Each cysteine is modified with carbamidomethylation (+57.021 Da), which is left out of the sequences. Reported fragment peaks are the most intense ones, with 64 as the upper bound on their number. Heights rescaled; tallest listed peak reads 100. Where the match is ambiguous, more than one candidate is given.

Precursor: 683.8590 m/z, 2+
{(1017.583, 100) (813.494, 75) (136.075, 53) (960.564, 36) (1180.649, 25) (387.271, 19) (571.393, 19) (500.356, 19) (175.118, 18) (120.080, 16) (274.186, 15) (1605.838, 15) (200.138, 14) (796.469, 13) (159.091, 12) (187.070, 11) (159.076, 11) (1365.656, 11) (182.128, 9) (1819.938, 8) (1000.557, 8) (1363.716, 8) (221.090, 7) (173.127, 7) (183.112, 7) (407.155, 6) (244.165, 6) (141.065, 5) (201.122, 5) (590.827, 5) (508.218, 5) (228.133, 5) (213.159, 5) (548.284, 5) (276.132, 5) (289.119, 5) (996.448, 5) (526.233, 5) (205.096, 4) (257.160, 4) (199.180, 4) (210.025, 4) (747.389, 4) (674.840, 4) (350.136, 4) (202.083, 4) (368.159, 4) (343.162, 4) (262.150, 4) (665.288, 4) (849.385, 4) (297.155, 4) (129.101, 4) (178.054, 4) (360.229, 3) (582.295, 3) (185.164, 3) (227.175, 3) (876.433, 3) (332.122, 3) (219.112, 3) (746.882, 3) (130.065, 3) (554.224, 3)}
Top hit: GEYGFQNAILVR
Assignment confidence: 0.50
Other contenders: GEYGFQNALIVR [0.50]
The I/L forms fit the peaks equally well.
Observed mass: 1365.703 Da
Explained peaks, taking the likeliest candidate:
175.118  y1+ +R
274.186  y2+ +V
387.271  y3+ +L
500.356  y4+ +I
571.393  y5+ +A
813.494  y7+ +QN
960.564  y8+ +F
1017.583  y9+ +G
1180.649  y10+ +Y
590.827  y10++
187.070  b2+ +GE
350.136  b3+ +Y
407.155  b4+ +G
554.224  b5+ +F
257.160  y2-NH3+
796.469  y7-NH3+
1000.557  y9-NH3+
332.122  b3-H2O+
159.076  a2+
526.233  a5+
185.164  int. LV-CO
199.180  int. IL-CO
205.096  int. GF
213.159  int. LV
221.090  int. YG
227.175  int. IL
276.132  int. FQ
368.159  int. YGF
120.080  immonium F
136.075  immonium Y

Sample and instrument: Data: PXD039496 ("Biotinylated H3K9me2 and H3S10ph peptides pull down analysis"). Taxon: Mus musculus. Sample conditions: strain: EGFP-SSC cell line; material: spermatogonial stem cell lysate; treatment: H3S10ph peptide bait; time: 48 h differentiation co-culture; extract: biotin-streptavidin peptide pull-down, on-bead digest. Proteolysis was carried out with trypsin. Data acquired on Orbitrap Fusion Lumos. The peak lists were processed by MaxQuant, which moves fragments of known charge to their 1+ m/z.